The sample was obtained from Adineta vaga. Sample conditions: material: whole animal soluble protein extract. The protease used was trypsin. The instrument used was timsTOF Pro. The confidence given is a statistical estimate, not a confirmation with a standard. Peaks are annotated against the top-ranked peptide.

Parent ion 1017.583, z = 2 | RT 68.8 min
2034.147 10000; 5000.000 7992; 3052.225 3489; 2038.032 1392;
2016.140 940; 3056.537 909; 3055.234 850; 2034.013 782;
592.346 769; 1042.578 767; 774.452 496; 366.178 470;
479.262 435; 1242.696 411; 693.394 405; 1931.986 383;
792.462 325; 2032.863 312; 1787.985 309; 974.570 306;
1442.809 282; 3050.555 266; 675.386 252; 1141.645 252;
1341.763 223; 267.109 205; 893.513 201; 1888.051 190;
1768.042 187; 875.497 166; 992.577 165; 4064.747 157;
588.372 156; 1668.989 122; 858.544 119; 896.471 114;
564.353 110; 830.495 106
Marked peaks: b2 (267.109) | b3 (366.178) | b4 (479.262) | a5 (564.353) | y5 (588.372) | b5 (592.346) | b6-H2O (675.386) | b6 (693.394) | b7-H2O (774.452) | b7 (792.462) | y7 (830.495) | b8-H2O (875.497) | b8 (893.513) | b9-H2O (974.570) | b9 (992.577) | y9 (1042.578) | y10 (1141.645) | y11 (1242.696) | y12 (1341.763) | y13 (1442.809) | y15 (1668.989) | y16 (1768.042) | b17 (1888.051) | precursor (2034.147)
Top candidate: EHVLLTVTVPDLEKVDVK 0.98
Mods: none
Share of listed intensity explained: 49%
Backbone bonds with an ion: 11 of 17
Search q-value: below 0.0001
Precursor neutral mass: 2033.151 Da